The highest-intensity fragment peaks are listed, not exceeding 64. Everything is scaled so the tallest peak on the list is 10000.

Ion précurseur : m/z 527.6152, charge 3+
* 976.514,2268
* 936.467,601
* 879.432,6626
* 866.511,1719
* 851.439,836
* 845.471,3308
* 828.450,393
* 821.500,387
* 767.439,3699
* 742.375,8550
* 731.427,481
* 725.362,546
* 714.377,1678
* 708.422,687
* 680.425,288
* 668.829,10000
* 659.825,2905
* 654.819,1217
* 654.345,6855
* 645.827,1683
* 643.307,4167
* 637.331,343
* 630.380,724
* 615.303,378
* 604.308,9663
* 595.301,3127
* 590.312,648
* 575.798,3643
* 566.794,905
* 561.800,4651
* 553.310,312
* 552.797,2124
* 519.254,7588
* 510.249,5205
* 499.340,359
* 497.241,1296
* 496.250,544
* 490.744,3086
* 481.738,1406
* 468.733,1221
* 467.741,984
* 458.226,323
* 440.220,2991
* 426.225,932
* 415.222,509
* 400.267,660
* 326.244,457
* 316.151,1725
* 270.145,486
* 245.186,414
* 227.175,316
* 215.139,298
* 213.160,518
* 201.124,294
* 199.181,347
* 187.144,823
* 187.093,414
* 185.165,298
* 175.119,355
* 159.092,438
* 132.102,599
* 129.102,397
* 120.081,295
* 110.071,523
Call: LRDEEVHTGLGELL
Confidence: almost certain, 99%
Mods: none | Molecular formula: C68H113N19O24 | Theoretical neutral mass: 1579.8206 Da | Error: +2.0 ppm | Bond coverage: 9 of 13 | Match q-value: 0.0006 | Organism: Mus musculus | Cleavage: one end was not made by the enzyme | Order taken from the database: L1-E5
Fragment assignments: 110.071 -> immonium H, 132.102 -> y1, 227.175 -> y2-18, 245.186 -> y2, 440.220 -> b7^2, 481.738 -> b8-18^2, 490.744 -> b8^2, 496.250 -> b4-18, 497.241 -> b4-17, 510.249 -> b9-18^2, 519.254 -> b9^2, 566.794 -> b10-18^2, 575.798 -> b10^2, 595.301 -> b11-18^2, 604.308 -> b11^2, 643.307 -> b5, 659.825 -> b12-18^2, 668.829 -> b12^2, 714.377 -> a6, 742.375 -> b6, 851.439 -> a7, 879.432 -> b7

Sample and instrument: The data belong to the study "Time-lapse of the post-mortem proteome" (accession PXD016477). Material from Mus musculus was analysed. Sample conditions: strain: CBB6F1; material: mandible (dentary); genotype: wild type; treatment: post-mortem at 21 °C; time: 24 h post-mortem. Protein digestion was performed with trypsin. The mass spectrometer was Q Exactive.